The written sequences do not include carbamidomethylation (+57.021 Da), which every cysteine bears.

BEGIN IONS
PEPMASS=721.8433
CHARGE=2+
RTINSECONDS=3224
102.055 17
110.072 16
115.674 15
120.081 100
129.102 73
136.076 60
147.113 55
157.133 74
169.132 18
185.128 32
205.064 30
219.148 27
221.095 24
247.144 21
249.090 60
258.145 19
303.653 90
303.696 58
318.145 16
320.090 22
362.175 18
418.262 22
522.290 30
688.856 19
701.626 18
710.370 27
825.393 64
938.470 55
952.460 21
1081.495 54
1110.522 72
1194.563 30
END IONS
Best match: M[+15.9949]TIEEDSVFVEK
ID confidence: very likely, 90%
Calculated monoisotopic mass: 1441.6647 Da
Error: +5.1 ppm
Explained intensity: 37%
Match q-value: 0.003
Protein match: UDP-N-acetylglucosamine 1-carboxyvinyltransferase 2 (murA2, Q8DT24)
Location: 275-286
Taxon: Streptococcus mutans
Neutral mass: 1441.672 Da
What each peak is: 147.113: y1 +K, 522.290: y4 +FVE, 952.460: y8, 1081.495: y9 +E, 249.090: b2 +M[+15.9949]T, 362.175: b3 +I, 129.102: y1-H2O, 258.145: y2-H2O, 221.095: a2, 102.055: immonium E, 120.081: immonium F

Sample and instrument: Sample origin: Streptococcus mutans serotype C. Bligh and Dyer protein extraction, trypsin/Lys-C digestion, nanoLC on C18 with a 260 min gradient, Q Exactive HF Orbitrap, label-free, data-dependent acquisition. The sample: material: cytoplasmic membrane; medium: Terleckyj defined medium; genotype: wild type. Peptides were generated by digestion with trypsin. MS/MS acquired on Q Exactive HF.